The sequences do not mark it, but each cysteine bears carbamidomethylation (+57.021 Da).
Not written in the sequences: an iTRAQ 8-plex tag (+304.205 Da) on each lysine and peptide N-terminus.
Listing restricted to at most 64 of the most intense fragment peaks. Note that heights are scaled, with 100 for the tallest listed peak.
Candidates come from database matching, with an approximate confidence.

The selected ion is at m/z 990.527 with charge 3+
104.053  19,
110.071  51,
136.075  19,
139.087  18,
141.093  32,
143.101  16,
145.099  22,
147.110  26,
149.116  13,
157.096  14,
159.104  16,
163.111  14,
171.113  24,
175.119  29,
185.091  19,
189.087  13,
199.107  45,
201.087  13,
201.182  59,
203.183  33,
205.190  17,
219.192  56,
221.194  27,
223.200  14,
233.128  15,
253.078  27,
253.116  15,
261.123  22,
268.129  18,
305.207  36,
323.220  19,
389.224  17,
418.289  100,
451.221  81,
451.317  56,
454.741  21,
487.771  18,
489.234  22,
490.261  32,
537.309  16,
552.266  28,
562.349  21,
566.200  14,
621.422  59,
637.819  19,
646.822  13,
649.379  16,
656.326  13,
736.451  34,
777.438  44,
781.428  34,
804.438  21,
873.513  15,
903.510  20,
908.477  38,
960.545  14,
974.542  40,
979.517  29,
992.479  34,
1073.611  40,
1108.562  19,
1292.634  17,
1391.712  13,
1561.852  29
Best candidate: GSLSGAMAETTVPYIDLSHNGIK
Match confidence: strong, 90%
Other candidates: nothing close
Modified residues: only the fixed ones
Formula: C116[13C]14H213N33[15N]2O41S
Bonds covered: 8 of 22
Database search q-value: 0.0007
From protein: Leucine-rich repeat-containing protein 15 (C7M84_002252, A0A3R7QHG7)
Protein positions: 152-174
Measured neutral mass: 2968.559 Da
Termini: one end was not made by the enzyme
Order not shown by the fragments: G1-L3, G5-A6, T10-N20, G21-I22
Annotated peaks:
104.053  19 Imm-M,
110.071  51 Imm-H,
136.075  19 Imm-Y,
139.087  18 ?,
141.093  32 ?,
143.101  16 ?,
145.099  22 ?,
147.110  26 ?,
149.116  13 ?,
157.096  14 ?,
159.104  16 ?,
163.111  14 ?,
171.113  24 ?,
175.119  29 ?,
185.091  19 ?,
189.087  13 ?,
199.107  45 ?,
201.087  13 ?,
201.182  59 ?,
203.183  33 ?,
205.190  17 ?,
219.192  56 ?,
221.194  27 ?,
223.200  14 ?,
233.128  15 ?,
253.078  27 ?,
253.116  15 ?,
261.123  22 ?,
268.129  18 ?,
305.207  36 ?,
323.220  19 ?,
389.224  17 ?,
418.289  100 ?,
451.221  81 ?,
451.317  56 y1,
454.741  21 ?,
487.771  18 ?,
489.234  22 int. PYID,
490.261  32 ?,
537.309  16 ?,
552.266  28 ?,
562.349  21 b3,
566.200  14 ?,
621.422  59 y3,
637.819  19 ?,
646.822  13 ?,
649.379  16 b4,
656.326  13 ?,
736.451  34 ?,
777.438  44 b6,
781.428  34 ?,
804.438  21 ?,
873.513  15 ?,
903.510  20 ?,
908.477  38 b7,
960.545  14 ?,
974.542  40 ?,
979.517  29 b8,
992.479  34 ?,
1073.611  40 ?,
1108.562  19 b9,
1292.634  17 b11-H2O,
1391.712  13 b12-H2O,
1561.852  29 ?

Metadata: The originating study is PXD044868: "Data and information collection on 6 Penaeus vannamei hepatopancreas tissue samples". In terms of species, the sample is from Penaeus vannamei. Peptides were produced with trypsin as the protease. Measured on Q Exactive HF.